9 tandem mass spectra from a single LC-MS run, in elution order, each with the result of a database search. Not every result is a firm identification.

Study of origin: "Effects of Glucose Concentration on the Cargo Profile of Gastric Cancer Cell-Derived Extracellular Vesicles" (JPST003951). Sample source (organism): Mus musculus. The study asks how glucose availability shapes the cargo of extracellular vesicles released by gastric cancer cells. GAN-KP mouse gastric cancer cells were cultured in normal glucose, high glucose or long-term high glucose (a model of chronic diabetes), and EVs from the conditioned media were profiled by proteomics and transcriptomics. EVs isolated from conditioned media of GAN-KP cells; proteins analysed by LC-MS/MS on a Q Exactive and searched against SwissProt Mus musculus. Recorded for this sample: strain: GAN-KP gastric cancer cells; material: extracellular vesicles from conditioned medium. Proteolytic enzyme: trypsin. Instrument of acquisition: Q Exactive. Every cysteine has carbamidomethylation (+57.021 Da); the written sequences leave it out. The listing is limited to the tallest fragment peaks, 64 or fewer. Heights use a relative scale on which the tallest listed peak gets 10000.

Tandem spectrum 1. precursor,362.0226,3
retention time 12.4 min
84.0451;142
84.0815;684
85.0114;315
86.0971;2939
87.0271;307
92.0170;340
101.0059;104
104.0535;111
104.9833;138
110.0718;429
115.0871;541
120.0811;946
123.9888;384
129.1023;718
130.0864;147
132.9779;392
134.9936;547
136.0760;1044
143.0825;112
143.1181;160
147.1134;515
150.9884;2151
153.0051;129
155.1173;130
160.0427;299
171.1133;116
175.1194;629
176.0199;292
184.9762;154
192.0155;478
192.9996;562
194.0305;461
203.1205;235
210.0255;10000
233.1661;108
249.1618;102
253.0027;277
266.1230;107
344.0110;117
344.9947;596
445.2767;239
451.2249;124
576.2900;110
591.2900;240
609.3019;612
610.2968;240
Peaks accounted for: no assignments
Call: no peptide assigned
Measured neutral mass: 1083.046 Da

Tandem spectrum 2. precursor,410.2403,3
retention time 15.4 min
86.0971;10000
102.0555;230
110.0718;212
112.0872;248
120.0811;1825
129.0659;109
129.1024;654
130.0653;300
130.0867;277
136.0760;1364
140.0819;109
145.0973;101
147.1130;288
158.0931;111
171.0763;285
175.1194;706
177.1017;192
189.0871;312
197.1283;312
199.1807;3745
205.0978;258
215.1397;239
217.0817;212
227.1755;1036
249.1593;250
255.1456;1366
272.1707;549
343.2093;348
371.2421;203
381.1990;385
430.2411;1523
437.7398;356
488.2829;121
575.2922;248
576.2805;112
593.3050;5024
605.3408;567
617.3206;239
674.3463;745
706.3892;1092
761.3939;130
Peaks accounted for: no assignments
Call: unknown
Measured neutral mass: 1227.699 Da

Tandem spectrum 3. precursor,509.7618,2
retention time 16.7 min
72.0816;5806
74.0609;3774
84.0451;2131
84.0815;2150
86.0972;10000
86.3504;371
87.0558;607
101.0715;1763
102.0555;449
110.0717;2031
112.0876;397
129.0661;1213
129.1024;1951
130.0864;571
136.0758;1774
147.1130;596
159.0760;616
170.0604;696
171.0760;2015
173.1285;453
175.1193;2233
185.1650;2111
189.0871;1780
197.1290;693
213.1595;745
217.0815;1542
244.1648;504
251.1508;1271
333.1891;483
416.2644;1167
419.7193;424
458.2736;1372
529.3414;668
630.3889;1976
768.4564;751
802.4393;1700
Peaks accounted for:
* 175.1193 = y1+
* 416.2644 = y3+
* 529.3414 = y4+
* 630.3889 = y5+
* 802.4393 = y7+
* 217.0815 = b2+
* 74.0609 = a1+
* 189.0871 = a2+
* 84.0451 = imm. Q-NH3
* 86.0972 = imm. L/I
* 101.0715 = imm. Q
* 112.0876 = imm. R-NH3
Call: TDGDTLLQR
Chance of being right: 0.99
Elemental formula: C41H71N13O17; Theoretical neutral mass: 1017.5091 Da; Organism: Mus musculus; Measured neutral mass: 1017.509 Da

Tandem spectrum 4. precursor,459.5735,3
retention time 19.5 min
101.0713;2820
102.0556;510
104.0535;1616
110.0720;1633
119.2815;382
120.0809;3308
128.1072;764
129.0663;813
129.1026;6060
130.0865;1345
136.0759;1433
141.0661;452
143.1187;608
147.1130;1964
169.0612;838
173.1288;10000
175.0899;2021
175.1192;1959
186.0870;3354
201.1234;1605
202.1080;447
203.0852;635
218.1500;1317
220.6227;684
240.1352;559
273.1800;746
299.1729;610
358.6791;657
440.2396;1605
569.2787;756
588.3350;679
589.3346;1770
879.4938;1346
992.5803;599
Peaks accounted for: no assignments
Call: no reliable match
Measured neutral mass: 1375.699 Da

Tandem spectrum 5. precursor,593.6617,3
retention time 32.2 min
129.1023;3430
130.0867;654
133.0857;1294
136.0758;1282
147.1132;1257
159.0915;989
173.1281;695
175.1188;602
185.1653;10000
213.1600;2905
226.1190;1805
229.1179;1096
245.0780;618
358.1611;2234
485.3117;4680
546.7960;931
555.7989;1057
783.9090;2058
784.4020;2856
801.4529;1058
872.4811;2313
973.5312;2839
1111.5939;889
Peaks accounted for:
* 147.1132 = y1+
* 485.3117 = y5+
* 801.4529 = y9+
* 872.4811 = y10+
* 973.5312 = y11+
* 555.7989 = y12++
* 783.9090 = y16++
* 213.1600 = b2+
* 129.1023 = y1-H2O+
* 130.0867 = y1-NH3+
* 546.7960 = y12-H2O++
* 185.1653 = a2+
* 226.1190 = internal-APG
* 229.1179 = internal-LD
* 245.0780 = internal-DE
* 358.1611 = internal-LDE
Call: LVLDEVHTASGTAPGALK
Chance of being right: 0.90
Elemental formula: C78H131N21O26; Theoretical neutral mass: 1777.9574 Da; Organism: Mus musculus; Measured neutral mass: 1777.963 Da

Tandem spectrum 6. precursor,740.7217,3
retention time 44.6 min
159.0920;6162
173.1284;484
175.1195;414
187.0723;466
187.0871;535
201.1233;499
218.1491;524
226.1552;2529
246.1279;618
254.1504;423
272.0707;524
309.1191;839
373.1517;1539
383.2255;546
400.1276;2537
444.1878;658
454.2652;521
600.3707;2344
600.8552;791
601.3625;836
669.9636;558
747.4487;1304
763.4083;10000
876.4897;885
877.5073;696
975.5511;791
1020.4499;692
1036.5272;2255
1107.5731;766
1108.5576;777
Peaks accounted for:
* 218.1491 = y2+
* 600.3707 = y6+
* 747.4487 = y7+
* 975.5511 = y9+
* 600.8552 = y11++
* 272.0707 = b2+
* 400.1276 = b3+
* 1020.4499 = b8+
* 201.1233 = y2-NH3+
* 454.2652 = internal-PKEV
* 601.3625 = y11++ isotope
Call: [Gln->pyro-Glu]-QCQYKDTLPKEVFPTLAAK
Chance of being right: 0.90
Elemental formula: C101H158N24O30S; Theoretical neutral mass: 2219.1296 Da; Organism: Mus musculus; Measured neutral mass: 2219.143 Da

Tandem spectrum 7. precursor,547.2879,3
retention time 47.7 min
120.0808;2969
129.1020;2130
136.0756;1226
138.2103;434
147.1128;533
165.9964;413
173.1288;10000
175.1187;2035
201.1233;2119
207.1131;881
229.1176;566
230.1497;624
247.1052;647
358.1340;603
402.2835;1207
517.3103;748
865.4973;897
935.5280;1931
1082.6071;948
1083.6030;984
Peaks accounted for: no assignments
Call: not identified
Measured neutral mass: 1638.842 Da

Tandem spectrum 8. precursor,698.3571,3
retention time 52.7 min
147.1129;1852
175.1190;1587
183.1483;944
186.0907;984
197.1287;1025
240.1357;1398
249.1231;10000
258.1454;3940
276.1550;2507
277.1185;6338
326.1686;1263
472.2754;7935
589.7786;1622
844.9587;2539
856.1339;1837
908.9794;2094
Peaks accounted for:
* 147.1129 = y1+
* 276.1550 = y2+
* 472.2754 = y4+
* 908.9794 = y16++
* 277.1185 = b2+
* 258.1454 = y2-H2O+
* 249.1231 = a2+
* 197.1287 = internal-PV
* 326.1686 = internal-LDP
Call: FEELNADLFRGTLDPVEK
Chance of being right: 0.60
Measured neutral mass: 2092.049 Da

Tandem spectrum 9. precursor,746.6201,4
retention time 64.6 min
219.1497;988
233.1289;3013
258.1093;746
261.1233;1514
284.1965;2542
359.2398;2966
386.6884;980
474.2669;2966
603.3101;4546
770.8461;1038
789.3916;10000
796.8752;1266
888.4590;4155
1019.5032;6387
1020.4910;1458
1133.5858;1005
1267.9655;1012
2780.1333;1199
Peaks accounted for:
* 359.2398 = y3+
* 474.2669 = y4+
* 603.3101 = y5+
* 789.3916 = y6+
* 888.4590 = y7+
* 1019.5032 = y8+
* 284.1965 = b3+
* 386.6884 = y6-NH3++
* 233.1289 = internal-PY-CO
* 258.1093 = internal-QE
* 261.1233 = internal-PY
Call: AIVFQEGPGSHPDQQPYIMVWEDLAR
Chance of being right: 0.90
Elemental formula: C135H199N35O40S; Theoretical neutral mass: 2982.4334 Da; Organism: Mus musculus; Measured neutral mass: 2982.451 Da